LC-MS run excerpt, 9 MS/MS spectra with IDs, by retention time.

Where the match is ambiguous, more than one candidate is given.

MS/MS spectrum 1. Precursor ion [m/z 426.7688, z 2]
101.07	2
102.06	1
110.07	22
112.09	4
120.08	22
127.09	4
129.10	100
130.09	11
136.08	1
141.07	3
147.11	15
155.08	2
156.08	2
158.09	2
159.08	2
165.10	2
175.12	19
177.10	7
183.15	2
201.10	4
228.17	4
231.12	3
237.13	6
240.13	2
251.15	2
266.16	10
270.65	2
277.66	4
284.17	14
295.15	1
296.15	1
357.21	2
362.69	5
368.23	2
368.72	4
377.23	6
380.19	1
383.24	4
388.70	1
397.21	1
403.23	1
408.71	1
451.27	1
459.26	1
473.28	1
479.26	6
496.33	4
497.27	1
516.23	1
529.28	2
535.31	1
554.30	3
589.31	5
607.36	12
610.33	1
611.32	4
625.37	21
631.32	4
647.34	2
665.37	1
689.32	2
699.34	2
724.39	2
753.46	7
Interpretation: VKEIVHK
Estimated probability: 90%
Next best: VKELVHK (prob. 10%)
I/L variants: identical fragment masses.
Calculated mass: 851.5229 Da; Explained intensity: 63%
Fragment ions for the first candidate: 102.06 [Imm-E] | 110.07 [Imm-H] | 129.10 [y1-H2O] | 130.09 [y1-NH3] | 147.11 [y1] | 228.17 [b2] | 266.16 [y2-H2O] | 284.17 [y2] | 357.21 [b3] | 368.23 [y6-H2O++] | 368.72 [y6-NH3++] | 377.23 [y6++] | 383.24 [y3] | 479.26 [EIVH internal] | 496.33 [y4] | 607.36 [y5-H2O] | 625.37 [y5] | 753.46 [y6]

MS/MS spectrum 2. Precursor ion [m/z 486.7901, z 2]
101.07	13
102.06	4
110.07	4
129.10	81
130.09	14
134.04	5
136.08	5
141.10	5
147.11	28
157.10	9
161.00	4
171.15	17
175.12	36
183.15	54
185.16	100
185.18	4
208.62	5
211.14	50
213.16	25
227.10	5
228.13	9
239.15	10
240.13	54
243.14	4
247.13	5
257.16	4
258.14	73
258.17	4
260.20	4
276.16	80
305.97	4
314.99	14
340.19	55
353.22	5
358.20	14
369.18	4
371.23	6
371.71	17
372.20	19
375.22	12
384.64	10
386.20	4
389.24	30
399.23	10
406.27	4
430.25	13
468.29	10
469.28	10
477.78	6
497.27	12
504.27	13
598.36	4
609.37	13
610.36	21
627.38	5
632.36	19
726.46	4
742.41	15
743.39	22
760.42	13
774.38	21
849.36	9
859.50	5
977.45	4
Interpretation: LVQKEKID
Estimated probability: 99%
Calculated mass: 971.5651 Da; Explained intensity: 29%; Taxon: Homo sapiens
Fragment ions: 101.07 [Imm-Q] | 102.06 [Imm-E] | 134.04 [y1] | 185.16 [a2] | 213.16 [b2] | 247.13 [y2] | 353.22 [EKI-H2O internal] | 358.20 [y3-NH3] | 371.23 [EKI internal] | 371.71 [y6-H2O++] | 372.20 [y6-NH3++] | 375.22 [y3] | 430.25 [y7++] | 477.78 [precursor-H2O++] | 504.27 [y4] | 598.36 [b5] | 632.36 [y5] | 726.46 [b6] | 742.41 [y6-H2O] | 743.39 [y6-NH3] | 760.42 [y6] | 859.50 [y7]

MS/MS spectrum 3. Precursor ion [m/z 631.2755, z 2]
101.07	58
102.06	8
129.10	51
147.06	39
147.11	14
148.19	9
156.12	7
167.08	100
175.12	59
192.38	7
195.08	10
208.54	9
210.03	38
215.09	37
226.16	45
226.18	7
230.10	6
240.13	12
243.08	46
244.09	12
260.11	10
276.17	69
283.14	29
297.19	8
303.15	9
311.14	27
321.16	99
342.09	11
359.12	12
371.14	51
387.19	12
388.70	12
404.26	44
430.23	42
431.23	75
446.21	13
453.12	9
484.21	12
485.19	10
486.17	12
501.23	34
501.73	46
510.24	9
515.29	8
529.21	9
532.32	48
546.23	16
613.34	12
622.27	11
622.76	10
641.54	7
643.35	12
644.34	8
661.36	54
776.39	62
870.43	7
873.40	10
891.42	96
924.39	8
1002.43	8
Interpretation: [-17.0265]-QMQDDEQKTR
Estimated probability: 99%
Calculated mass: 1260.5405 Da; Explained intensity: 53%; Taxon: Homo sapiens
Fragment ions: 101.07 [Imm-Q] | 102.06 [Imm-E] | 175.12 [y1] | 215.09 [a2] | 243.08 [b2] | 244.09 [QD internal] | 276.17 [y2] | 359.12 [QDD internal] | 371.14 [b3] | 388.70 [y6++] | 404.26 [y3] | 446.21 [y7++] | 485.19 [b8-NH3++] | 486.17 [b4] | 501.23 [y8-H2O++] | 501.73 [y8-NH3++] | 510.24 [y8++] | 515.29 [y4-NH3] | 532.32 [y4] | 622.27 [precursor-H2O++] | 622.76 [precursor-NH3++] | 643.35 [y5-H2O] | 644.34 [y5-NH3] | 661.36 [y5] | 776.39 [y6] | 873.40 [y7-H2O] | 891.42 [y7]

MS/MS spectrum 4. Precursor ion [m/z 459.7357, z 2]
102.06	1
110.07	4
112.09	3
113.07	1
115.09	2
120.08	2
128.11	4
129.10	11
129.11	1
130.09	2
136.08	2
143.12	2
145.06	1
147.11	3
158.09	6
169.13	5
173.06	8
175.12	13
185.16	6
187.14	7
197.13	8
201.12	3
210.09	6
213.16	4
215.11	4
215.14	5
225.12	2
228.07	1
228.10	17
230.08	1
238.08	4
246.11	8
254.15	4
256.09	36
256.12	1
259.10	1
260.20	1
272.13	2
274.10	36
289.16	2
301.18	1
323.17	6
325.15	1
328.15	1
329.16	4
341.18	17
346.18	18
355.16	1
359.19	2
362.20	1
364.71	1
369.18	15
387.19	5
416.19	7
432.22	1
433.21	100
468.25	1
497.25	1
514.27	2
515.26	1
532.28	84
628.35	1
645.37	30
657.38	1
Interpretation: DGTLVSGGGR
Estimated probability: 99%
Calculated mass: 917.4567 Da; Explained intensity: 79%; Taxon: Homo sapiens
Fragment ions: 112.09 [Imm-R-NH3] | 129.11 [Imm-R] | 145.06 [a2] | 158.09 [y1-NH3] | 173.06 [b2] | 175.12 [y1] | 185.16 [LV-CO internal] | 187.14 [TL-CO internal] | 197.13 [TL-H2O internal] | 213.16 [LV internal] | 215.11 [y2-NH3] | 215.14 [TL internal] | 246.11 [a3] | 256.09 [b3-H2O] | 259.10 [SGGG internal] | 272.13 [y3-NH3] | 274.10 [b3] | 289.16 [y3] | 329.16 [y4-NH3] | 346.18 [y4] | 359.19 [a4] | 364.71 [y8-H2O++] | 369.18 [b4-H2O] | 387.19 [b4] | 416.19 [y5-NH3] | 433.21 [y5] | 468.25 [b5-H2O] | 514.27 [y6-H2O] | 515.26 [y6-NH3] | 532.28 [y6] | 628.35 [y7-NH3] | 645.37 [y7]

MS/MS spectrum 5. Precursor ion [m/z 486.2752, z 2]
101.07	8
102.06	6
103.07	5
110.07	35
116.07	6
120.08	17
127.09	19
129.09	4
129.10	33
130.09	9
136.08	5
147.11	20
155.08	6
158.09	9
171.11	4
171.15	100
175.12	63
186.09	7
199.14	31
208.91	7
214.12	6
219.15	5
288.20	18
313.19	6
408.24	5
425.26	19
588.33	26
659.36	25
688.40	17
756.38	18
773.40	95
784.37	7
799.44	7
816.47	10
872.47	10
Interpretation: VVNAYHLR
Estimated probability: 99%
Calculated mass: 970.5348 Da; Explained intensity: 72%; Taxon: Homo sapiens
Fragment ions: 110.07 [Imm-H] | 136.08 [Imm-Y] | 158.09 [y1-NH3] | 171.15 [a2] | 175.12 [y1] | 186.09 [NA internal] | 199.14 [b2] | 214.12 [VN internal] | 288.20 [y2] | 313.19 [b3] | 408.24 [y3-NH3] | 425.26 [y3] | 588.33 [y4] | 659.36 [y5] | 756.38 [y6-NH3] | 773.40 [y6] | 872.47 [y7]

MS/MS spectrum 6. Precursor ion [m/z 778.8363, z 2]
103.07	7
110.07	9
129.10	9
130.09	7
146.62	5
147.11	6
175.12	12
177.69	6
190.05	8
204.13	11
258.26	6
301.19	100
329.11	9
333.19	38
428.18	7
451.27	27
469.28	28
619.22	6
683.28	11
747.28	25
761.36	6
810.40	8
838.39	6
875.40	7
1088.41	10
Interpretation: [+42.0106]-M[+15.9949]EYHQPEDPAPGK
Estimated probability: 99%
Calculated mass: 1555.6613 Da; Explained intensity: 64%; Taxon: Homo sapiens
Fragment ions: 110.07 [Imm-H] | 129.10 [y1-H2O] | 130.09 [y1-NH3] | 147.11 [y1] | 190.05 [b1] | 204.13 [y2] | 301.19 [y3] | 469.28 [y5] | 619.22 [b4] | 683.28 [b5-CH4SO] | 747.28 [b5] | 810.40 [y8] | 1088.41 [b8]

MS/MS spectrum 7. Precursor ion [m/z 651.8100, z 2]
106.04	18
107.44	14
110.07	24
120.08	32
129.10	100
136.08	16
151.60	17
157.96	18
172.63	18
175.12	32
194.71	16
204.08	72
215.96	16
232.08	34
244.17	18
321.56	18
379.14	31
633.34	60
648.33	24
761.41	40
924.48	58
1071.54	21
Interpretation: C[+57.0215]AFYLKDTER
Estimated probability: 99%
Calculated mass: 1301.6074 Da; Explained intensity: 52%; Taxon: Homo sapiens
Fragment ions: 120.08 [Imm-F] | 136.08 [Imm-Y] | 175.12 [y1] | 204.08 [a2] | 232.08 [b2] | 379.14 [b3] | 648.33 [y5] | 761.41 [y6] | 924.48 [y7] | 1071.54 [y8]

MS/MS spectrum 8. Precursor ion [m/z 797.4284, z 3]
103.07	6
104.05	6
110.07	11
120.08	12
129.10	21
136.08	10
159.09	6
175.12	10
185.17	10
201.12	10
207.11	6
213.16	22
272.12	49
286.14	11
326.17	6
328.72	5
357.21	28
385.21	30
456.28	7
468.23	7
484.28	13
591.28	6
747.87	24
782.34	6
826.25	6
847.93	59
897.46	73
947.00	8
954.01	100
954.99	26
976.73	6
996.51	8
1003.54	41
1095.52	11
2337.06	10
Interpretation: VGDLVIVVTGWRPGSGYTNIMR
Estimated probability: 90%
Calculated mass: 2389.2576 Da; Explained intensity: 80%; Taxon: Homo sapiens
Fragment ions: 104.05 [Imm-M] | 129.10 [a2] | 136.08 [Imm-Y] | 159.09 [Imm-W] | 175.12 [y1] | 185.17 [LV-CO internal] | 201.12 [VT internal] | 213.16 [LV internal] | 272.12 [b3] | 286.14 [GDL internal] | 357.21 [a4] | 385.21 [b4] | 484.28 [b5] | 747.87 [y13++] | 847.93 [y15++] | 897.46 [y16++] | 954.01 [y17++] | 1003.54 [y18++] | 1095.52 [y10]

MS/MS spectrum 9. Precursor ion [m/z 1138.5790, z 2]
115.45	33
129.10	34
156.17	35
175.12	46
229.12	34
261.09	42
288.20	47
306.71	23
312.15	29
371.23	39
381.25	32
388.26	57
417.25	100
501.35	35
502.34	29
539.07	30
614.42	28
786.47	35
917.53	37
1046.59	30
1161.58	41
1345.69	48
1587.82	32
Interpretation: EMLDTVLEALDEMGDLLQLK
Estimated probability: 90%
Calculated mass: 2275.1327 Da; Explained intensity: 52%; Taxon: Homo sapiens
Fragment ions: 129.10 [y1-H2O] | 229.12 [LD internal] | 261.09 [b2] | 371.23 [y3-NH3] | 388.26 [y3] | 501.35 [y4] | 614.42 [y5] | 786.47 [y7] | 917.53 [y8] | 1161.58 [y10] | 1345.69 [y12] | 1587.82 [y14]

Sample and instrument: Sample from Homo sapiens. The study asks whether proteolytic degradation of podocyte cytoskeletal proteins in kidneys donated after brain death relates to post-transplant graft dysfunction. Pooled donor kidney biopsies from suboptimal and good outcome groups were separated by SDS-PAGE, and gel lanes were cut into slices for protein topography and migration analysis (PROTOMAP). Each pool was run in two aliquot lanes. Protease used: trypsin. Tandem mass spectra were obtained on Q Exactive HF.